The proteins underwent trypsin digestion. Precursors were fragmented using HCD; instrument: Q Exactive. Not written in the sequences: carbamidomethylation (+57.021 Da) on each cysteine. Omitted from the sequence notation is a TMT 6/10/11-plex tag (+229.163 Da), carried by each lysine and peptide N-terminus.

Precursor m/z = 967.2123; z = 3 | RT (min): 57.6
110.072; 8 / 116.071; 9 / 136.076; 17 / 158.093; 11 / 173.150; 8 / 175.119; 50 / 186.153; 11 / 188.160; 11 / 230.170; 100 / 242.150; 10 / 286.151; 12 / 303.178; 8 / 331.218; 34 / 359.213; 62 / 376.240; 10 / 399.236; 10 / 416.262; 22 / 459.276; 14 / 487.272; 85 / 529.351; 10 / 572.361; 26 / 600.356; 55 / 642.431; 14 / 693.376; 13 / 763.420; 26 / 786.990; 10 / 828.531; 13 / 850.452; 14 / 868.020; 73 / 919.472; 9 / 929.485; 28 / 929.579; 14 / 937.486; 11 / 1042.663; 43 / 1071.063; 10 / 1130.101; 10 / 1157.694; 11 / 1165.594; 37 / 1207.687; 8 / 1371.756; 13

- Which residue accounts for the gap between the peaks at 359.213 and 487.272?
  The gap comes to 128.059. The residue that fits is glutamine (Q), residue mass 128.059.

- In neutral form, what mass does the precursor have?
  A neutral mass of 2898.615 Da follows from (m/z − 1.00728) × 3.

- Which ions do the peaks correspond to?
  136.076 = immonium Y | 158.093 = y1-NH3 | 175.119 = y1 | 230.170 = whole tag | 242.150 = int. QI | 286.151 = y2-NH3 | 303.178 = y2 | 331.218 = a1 | 359.213 = b1 | 399.236 = y3-NH3 | 416.262 = y3 | 459.276 = a2 | 487.272 = b2 | 529.351 = y4 | 572.361 = a3 | 600.356 = b3 | 642.431 = y5 | 693.376 = int. DYGK | 763.420 = b4 | 828.531 = y7 | 850.452 = b5 | 868.020 = y13++ | 919.472 = b6-H2O | 929.485 = b12++ | 929.579 = y8 | 937.486 = b6 | 1042.663 = y9 | 1071.063 = b15-H2O++ | 1157.694 = y10 | 1165.594 = b8

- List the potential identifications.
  {"EQIYSSLDYGKDLTSVLILQR": 0.99}

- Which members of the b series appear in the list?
  b1, b2, b3, b4, b5, b6, b8 and b12.

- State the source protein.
  Spectrin beta chain, erythrocytic (Sptb, P15508), residues 649 to 669.

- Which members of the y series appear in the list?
  y1, y2, y3, y4, y5, y7, y8, y9, y10 and y13.